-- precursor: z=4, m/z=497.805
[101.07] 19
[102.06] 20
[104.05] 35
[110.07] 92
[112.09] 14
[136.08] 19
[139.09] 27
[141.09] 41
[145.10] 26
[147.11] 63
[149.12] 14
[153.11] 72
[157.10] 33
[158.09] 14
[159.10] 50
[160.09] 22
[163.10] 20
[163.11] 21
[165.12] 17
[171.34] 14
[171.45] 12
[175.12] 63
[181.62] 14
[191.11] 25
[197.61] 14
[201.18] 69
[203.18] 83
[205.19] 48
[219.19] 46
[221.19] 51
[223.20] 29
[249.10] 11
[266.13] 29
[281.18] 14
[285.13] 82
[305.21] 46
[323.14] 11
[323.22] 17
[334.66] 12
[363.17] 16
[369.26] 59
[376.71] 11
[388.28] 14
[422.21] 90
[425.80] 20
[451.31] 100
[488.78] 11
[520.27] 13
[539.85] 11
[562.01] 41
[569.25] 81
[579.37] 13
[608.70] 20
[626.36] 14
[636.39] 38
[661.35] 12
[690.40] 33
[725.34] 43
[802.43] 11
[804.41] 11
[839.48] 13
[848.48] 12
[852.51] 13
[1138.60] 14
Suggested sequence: (+304.21)-K(+304.21)LVEEC(+71.04)K(+304.21)R
Posterior probability: 0.40
Fragment matches: 102.06 = imm E, 112.09 = imm R-17, 158.09 = y1-17, 175.12 = y1, 305.21 = tag ion, 369.26 = b1^2, 425.80 = b2^2, 520.27 = y5^2, 539.85 = b4^2, 626.36 = y7^2, 1138.60 = y6

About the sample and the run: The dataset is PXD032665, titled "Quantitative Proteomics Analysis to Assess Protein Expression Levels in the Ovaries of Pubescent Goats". The sample was obtained from Capra hircus. Recorded for this sample: strain: Anhui white goat; material: ovary; itraq mix: prepubertal and pubertal ovaries. The digesting enzyme was trypsin. Acquired on Q Exactive HF.